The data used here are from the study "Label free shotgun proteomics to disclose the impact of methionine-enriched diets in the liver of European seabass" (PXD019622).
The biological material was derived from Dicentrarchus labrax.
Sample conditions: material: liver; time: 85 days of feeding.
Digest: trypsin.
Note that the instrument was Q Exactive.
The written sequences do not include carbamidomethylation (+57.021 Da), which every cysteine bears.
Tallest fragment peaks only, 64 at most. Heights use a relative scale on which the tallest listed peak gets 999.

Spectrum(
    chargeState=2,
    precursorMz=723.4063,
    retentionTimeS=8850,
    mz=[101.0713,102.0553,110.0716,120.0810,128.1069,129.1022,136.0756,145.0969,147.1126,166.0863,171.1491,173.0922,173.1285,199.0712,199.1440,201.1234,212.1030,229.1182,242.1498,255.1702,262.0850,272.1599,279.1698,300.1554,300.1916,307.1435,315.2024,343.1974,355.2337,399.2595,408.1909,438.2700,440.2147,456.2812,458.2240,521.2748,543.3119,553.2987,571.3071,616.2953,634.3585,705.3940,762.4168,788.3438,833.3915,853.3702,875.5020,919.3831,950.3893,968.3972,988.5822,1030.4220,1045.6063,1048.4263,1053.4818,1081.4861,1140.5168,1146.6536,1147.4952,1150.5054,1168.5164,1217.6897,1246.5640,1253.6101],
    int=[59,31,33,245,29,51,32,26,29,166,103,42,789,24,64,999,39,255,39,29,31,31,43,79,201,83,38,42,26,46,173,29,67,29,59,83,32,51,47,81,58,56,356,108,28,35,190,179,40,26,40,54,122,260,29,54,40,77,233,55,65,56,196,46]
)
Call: DIATGLIGALLTCK (confident, 99%)
Molecular formula: C63H112N16O20S; Precursor mass error: +1.4 ppm; Intensity explained: 48%; Cleavages seen: 12 of 13; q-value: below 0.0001; Taxon: Dicentrarchus labrax; Precursor neutral mass: 1444.798 Da
Peak annotations: 201.1234 (a(2)), 762.4168 (y(7)), 229.1182 (b(2)), 875.5020 (y(8)), 408.1909 (y(3)), 1045.6063 (y(10)), 521.2748 (y(4)), 307.1435 (y(2)), 300.1554 (b(3)), 1146.6536 (y(11)), 440.2147 (b(5)-H2O), 458.2240 (b(5)), 634.3585 (y(5)), 1217.6897 (y(12)), 705.3940 (y(6)), 129.1022 (y(1)-H2O), 553.2987 (b(6)-H2O), 571.3071 (b(6)), 399.2595 (int(ALLT)), 173.0922 (int(AT)), 343.1974 (int(IATG)), 988.5822 (y(9)), 242.1498 (int(IGA)), 543.3119 (a(6)), 272.1599 (a(3)), 262.0850 (int(TC)), 147.1126 (y(1)), 355.2337 (int(LIGA)), 145.0969 (int(AT-CO))